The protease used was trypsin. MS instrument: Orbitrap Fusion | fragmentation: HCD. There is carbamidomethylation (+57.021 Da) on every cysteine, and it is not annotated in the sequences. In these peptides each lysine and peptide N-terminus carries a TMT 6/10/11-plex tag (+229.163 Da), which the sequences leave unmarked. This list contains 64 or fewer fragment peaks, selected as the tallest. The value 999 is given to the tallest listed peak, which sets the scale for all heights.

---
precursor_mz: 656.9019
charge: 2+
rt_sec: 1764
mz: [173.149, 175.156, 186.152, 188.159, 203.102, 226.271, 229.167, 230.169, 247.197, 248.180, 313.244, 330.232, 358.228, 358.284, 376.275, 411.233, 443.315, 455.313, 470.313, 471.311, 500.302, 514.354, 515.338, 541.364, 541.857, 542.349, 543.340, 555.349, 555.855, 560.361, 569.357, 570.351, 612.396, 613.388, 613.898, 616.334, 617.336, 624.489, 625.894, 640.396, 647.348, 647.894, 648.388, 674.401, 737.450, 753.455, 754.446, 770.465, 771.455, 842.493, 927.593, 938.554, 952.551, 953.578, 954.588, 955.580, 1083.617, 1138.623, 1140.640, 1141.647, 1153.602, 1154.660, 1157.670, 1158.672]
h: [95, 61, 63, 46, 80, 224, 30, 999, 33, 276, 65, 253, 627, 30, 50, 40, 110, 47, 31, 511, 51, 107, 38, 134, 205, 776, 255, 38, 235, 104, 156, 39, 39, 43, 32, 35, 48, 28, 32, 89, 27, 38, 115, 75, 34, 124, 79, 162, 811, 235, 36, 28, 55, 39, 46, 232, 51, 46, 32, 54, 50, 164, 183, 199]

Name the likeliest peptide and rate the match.
QLAPNKPS (prob. 99%)

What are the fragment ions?
m/z 230.169: intact tag
m/z 771.455: y5
m/z 542.349: b3
m/z 358.228: b1
m/z 471.311: b2
m/z 330.232: a1
m/z 842.493: y6
m/z 555.855: b6++
m/z 955.580: y7
m/z 569.357: int PNK
m/z 648.388: precursor-NH3++
m/z 443.315: a2
m/z 514.354: a3
m/z 560.361: y3
m/z 640.396: int APNK
m/z 203.102: y2
m/z 674.401: y4
m/z 647.894: precursor-H2O++
m/z 938.554: y7-NH3